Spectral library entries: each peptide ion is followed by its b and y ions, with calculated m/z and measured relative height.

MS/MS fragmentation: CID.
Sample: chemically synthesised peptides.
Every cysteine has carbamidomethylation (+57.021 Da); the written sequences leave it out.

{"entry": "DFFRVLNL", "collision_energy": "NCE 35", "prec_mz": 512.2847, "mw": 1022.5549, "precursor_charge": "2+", "ions": {"246.145": [49, "y2"], "263.103": [16, "b2"], "359.229": [10, "y3"], "381.237": [7, "y6^2"], "389.716": [5, "b6^2"], "410.171": [5, "b3"], "446.737": [76, "b7^2"], "454.771": [2, "y7^2"], "458.297": [9, "y4"], "566.272": [11, "b4"], "614.398": [9, "y5"], "665.341": [16, "b5"], "761.467": [42, "y6"], "778.425": [100, "b6"], "892.468": [29, "b7"]}}

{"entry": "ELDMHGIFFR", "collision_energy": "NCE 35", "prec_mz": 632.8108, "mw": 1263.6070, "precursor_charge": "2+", "ions": {"243.134": [2, "b2"], "322.187": [10, "y2"], "358.161": [14, "b3"], "388.714": [42, "y6^2"], "454.234": [44, "y7^2"], "469.256": [54, "y3"], "489.201": [3, "b4"], "511.747": [60, "y8^2"], "568.289": [31, "y9^2"], "582.340": [15, "y4"], "626.260": [18, "b5"], "639.361": [100, "y5"], "683.282": [8, "b6"], "776.420": [70, "y6"], "796.366": [21, "b7"], "907.461": [18, "y7"], "943.434": [7, "b8"], "1022.488": [20, "y8"], "1090.503": [6, "b9"]}}

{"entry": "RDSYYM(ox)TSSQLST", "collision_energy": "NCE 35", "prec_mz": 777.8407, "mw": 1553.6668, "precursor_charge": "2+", "ions": {"320.182": [3, "y3"], "448.240": [2, "y4"], "522.231": [7, "b4"], "535.272": [3, "y5"], "618.253": [13, "b10^2"], "622.304": [7, "y6"], "674.796": [100, "b11^2"], "685.294": [12, "b5"], "718.312": [67, "b12^2"], "723.352": [10, "y7"], "832.329": [17, "b6"], "870.387": [8, "y8"], "933.377": [10, "b7"], "1020.409": [13, "b8"], "1033.451": [5, "y9"], "1107.441": [10, "b9"], "1235.500": [20, "b10"], "1348.584": [15, "b11"]}}

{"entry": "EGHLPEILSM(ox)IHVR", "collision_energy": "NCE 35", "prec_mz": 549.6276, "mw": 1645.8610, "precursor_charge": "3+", "ions": {"175.119": [6, "y1"], "206.127": [3, "y3^2"], "262.669": [4, "y4^2"], "274.187": [12, "y2"], "324.130": [13, "b3"], "332.158": [2, "b6^2"], "336.187": [5, "y5^2"], "379.703": [31, "y6^2"], "388.701": [2, "b7^2"], "411.246": [28, "y3"], "436.245": [23, "y7^2"], "437.214": [20, "b4"], "445.243": [7, "b8^2"], "492.787": [13, "y8^2"], "524.330": [25, "y4"], "534.267": [3, "b5"], "557.308": [2, "y9^2"], "562.276": [2, "b10^2"], "605.834": [100, "y10^2"], "618.818": [2, "b11^2"], "662.376": [38, "y11^2"], "663.310": [12, "b6"], "671.366": [16, "y5"], "687.348": [12, "b12^2"], "730.906": [3, "y12^2"], "736.882": [13, "b13^2"], "758.398": [71, "y6"], "759.417": [28, "y13^2"], "776.394": [15, "b7"], "871.482": [27, "y7"], "889.478": [6, "b8"], "984.566": [3, "y8"], "1123.545": [1, "b10"]}}

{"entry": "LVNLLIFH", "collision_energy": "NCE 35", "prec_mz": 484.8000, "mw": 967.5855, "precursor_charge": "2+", "ions": {"156.077": [10, "y1"], "213.160": [29, "b2"], "303.145": [11, "y2"], "327.203": [12, "b3"], "378.724": [4, "y6^2"], "416.229": [32, "y3"], "428.258": [4, "y7^2"], "440.287": [19, "b4"], "529.313": [32, "y4"], "553.371": [20, "b5"], "642.397": [11, "y5"], "666.455": [11, "b6"], "756.440": [100, "y6"], "813.523": [9, "b7"], "855.509": [2, "y7"]}}

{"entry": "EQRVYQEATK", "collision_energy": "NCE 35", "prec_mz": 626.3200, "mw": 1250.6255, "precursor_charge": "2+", "ions": {"248.160": [14, "y2"], "258.108": [5, "b2"], "319.198": [14, "y3"], "414.210": [9, "b3"], "448.240": [14, "y4"], "497.769": [9, "y8^2"], "513.278": [14, "b4"], "553.267": [27, "b9^2"], "561.799": [100, "y9^2"], "576.299": [18, "y5"], "676.341": [18, "b5"], "739.362": [5, "y6"], "804.400": [18, "b6"], "838.430": [9, "y7"], "933.442": [41, "b7"], "994.532": [5, "y8"], "1004.480": [32, "b8"], "1105.527": [27, "b9"]}}

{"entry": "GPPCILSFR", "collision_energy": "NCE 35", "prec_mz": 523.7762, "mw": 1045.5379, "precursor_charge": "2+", "ions": {"155.081": [5, "b2"], "175.119": [3, "y1"], "252.134": [3, "b3"], "322.187": [9, "y2"], "409.219": [35, "y3"], "412.165": [7, "b4"], "446.739": [57, "y7^2"], "495.266": [26, "y8^2"], "635.388": [11, "y5"], "638.333": [27, "b6"], "725.365": [5, "b7"], "795.418": [13, "y6"], "872.433": [3, "b8"], "892.471": [100, "y7"]}}